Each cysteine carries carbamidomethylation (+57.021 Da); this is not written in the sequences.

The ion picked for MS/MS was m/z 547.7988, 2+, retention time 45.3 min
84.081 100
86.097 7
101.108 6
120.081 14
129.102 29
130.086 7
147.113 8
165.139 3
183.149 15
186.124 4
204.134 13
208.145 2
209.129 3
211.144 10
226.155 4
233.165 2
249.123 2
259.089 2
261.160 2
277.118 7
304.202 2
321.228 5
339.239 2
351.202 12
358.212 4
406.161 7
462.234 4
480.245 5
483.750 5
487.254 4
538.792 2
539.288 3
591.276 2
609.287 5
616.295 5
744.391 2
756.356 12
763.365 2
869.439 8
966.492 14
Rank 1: KPLFEEFGK
Posterior probability: 99%
Next best: none
Theoretical neutral mass: 1093.5808 Da
Explained intensity: 98%
Protein's organism: Homo sapiens
Neutral mass: 1093.583 Da
Termini: one end was not made by the enzyme
Stretches of unproven order: none
Interpreted peaks: [(84.081, "immonium K-NH3"), (86.097, "immonium L/I"), (101.108, "a1"), (120.081, "immonium F"), (129.102, "y1-H2O"), (130.086, "y1-NH3"), (147.113, "y1"), (183.149, "int(PL-CO)"), (186.124, "y2-H2O"), (204.134, "y2"), (208.145, "b2-H2O"), (209.129, "b2-NH3"), (211.144, "int(PL)"), (226.155, "b2"), (233.165, "int(LF-CO)"), (249.123, "int(FE-CO)"), (261.160, "int(LF)"), (277.118, "int(FE)"), (321.228, "b3-H2O"), (339.239, "b3"), (351.202, "y3"), (358.212, "int(PLF)"), (406.161, "int(FEE)"), (462.234, "y4-H2O"), (480.245, "y4"), (483.750, "y8++"), (487.254, "int(PLFE)"), (538.792, "p-H2O++"), (539.288, "p-NH3++"), (591.276, "y5-H2O"), (609.287, "y5"), (616.295, "int(PLFEE)"), (744.391, "b6"), (756.356, "y6"), (763.365, "int(PLFEEF)"), (869.439, "y7"), (966.492, "y8")]

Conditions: Source species: Homo sapiens. Conditions of this sample: method: Orbitrap Fusion Lumos, label-free. Proteolysis: trypsin. The data were collected using HCD fragmentation.